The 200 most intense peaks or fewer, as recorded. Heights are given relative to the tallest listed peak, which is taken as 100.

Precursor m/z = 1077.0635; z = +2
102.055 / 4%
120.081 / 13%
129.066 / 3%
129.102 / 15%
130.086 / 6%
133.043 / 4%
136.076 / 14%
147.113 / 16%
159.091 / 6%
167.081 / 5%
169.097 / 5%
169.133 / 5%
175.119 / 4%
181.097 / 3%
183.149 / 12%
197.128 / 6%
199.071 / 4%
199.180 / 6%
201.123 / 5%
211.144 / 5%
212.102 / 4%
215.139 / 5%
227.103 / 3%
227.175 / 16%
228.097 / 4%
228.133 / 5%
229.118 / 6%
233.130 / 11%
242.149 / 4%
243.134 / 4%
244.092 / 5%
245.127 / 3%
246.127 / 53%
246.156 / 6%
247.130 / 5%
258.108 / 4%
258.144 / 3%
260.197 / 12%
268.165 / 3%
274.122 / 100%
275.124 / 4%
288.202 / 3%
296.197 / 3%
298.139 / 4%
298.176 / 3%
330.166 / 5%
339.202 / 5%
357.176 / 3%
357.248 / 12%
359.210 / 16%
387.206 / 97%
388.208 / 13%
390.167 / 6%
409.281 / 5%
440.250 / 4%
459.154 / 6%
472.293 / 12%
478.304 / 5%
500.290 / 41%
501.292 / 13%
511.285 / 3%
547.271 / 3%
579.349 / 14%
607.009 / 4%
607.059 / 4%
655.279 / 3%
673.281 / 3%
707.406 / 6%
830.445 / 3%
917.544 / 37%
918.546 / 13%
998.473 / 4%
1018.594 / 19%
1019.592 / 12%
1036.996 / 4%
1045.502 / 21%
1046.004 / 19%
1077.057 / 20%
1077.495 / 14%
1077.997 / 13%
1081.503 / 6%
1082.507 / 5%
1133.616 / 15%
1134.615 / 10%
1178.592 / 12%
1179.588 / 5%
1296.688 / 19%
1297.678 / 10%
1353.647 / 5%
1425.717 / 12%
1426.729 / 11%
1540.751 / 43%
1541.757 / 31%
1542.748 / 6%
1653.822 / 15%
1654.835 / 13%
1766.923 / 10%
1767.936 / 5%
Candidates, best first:
#1 C[+57.0215]IILIDEYDTPIQTAFLK (99%)
Formula: C99H157N21O30S
Share of listed intensity explained: 74%
Bond coverage: 14 of 17
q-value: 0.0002
Measured neutral mass: 2152.112 Da
Order taken from the database: C1-I2, P11-I12, A15-F16
Ion assignments: 102.055 imm E; 120.081 imm F; 129.102 y1-18; 130.086 y1-17; 133.043 a1; 136.076 imm Y; 147.113 y1; 183.149 PI-28 internal; 199.180 II-28 internal; 201.123 ID-28 internal; 211.144 PI internal; 227.175 II internal; 229.118 ID internal; 242.149 IQ internal; 246.127 a2; 247.130 a2 M+1; 260.197 y2; 274.122 b2; 275.124 b2 M+1; 339.202 PIQ internal; 359.210 a3; 387.206 b3; 388.208 b3 M+1; 440.250 TPIQ internal; 472.293 a4; 478.304 y4; 500.290 b4; 501.292 b4 M+1; 511.285 PIQTA internal; 579.349 y5; 707.406 y6; 917.544 y8; 918.546 y8 M+1; 1018.594 y9; 1019.592 y9 M+1; 1077.057 precursor(2+); 1133.616 y10; 1134.615 y10 M+1; 1296.688 y11; 1425.717 y12; 1426.729 y12 M+1; 1540.751 y13; 1541.757 y13 M+1; 1542.748 y13 M+2; 1653.822 y14; 1654.835 y14 M+1; 1766.923 y15; 1767.936 y15 M+1

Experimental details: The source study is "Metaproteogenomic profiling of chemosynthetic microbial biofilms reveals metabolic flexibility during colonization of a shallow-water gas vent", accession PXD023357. Sample conditions: organism: microbial mat metagenome (Epsilon- and Gammaproteobacteria); material: filamentous microbial biofilm; setting: shallow-water marine gas vent, about 3 m depth; extract: total protein, Laemmli buffer and urea, in-gel trypsin digest; method: label-free nanoLC-MS/MS, C18, Q Exactive HF, data-dependent acquisition. Peptides were produced with trypsin as the protease.